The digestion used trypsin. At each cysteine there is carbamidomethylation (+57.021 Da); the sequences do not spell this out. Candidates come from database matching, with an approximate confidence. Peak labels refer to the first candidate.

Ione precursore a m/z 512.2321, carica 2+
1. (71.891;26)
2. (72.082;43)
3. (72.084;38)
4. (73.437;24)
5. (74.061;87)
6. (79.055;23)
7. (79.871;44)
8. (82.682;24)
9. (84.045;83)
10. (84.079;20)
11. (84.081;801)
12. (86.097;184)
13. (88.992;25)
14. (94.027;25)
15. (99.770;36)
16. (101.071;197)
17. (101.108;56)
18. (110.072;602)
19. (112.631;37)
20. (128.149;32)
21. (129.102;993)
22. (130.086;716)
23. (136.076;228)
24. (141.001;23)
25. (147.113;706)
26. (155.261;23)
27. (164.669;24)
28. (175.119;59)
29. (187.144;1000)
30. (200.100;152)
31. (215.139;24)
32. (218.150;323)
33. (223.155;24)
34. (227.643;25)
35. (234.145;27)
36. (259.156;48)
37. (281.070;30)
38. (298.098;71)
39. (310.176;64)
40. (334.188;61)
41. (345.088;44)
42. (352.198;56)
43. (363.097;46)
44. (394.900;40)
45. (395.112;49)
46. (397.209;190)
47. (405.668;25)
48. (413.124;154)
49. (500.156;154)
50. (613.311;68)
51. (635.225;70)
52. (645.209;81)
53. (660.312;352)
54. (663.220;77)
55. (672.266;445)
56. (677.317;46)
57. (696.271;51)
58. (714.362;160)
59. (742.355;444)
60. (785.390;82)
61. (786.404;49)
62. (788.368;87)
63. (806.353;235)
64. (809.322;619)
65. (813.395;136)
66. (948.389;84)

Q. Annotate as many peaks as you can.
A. 74.06 = a(1); 84.08 = imm. K-NH3; 86.10 = imm. L/I; 101.11 = imm. K; 110.07 = imm. H; 129.10 = y(1)-H2O; 130.09 = y(1)-NH3; 136.08 = imm. Y; 147.11 = y(1); 187.14 = a(2); 215.14 = b(2); 298.10 = int(HC); 310.18 = y(2); 334.19 = b(3)-H2O; 345.09 = int(CDS-H2O); 352.20 = b(3); 363.10 = int(CDS); 397.21 = y(3); 413.12 = int(HCD); 500.16 = int(HCDS); 672.27 = y(5); 696.27 = b(6)-H2O; 809.32 = y(6)

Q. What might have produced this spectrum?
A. TLHCDSYK, probability 99%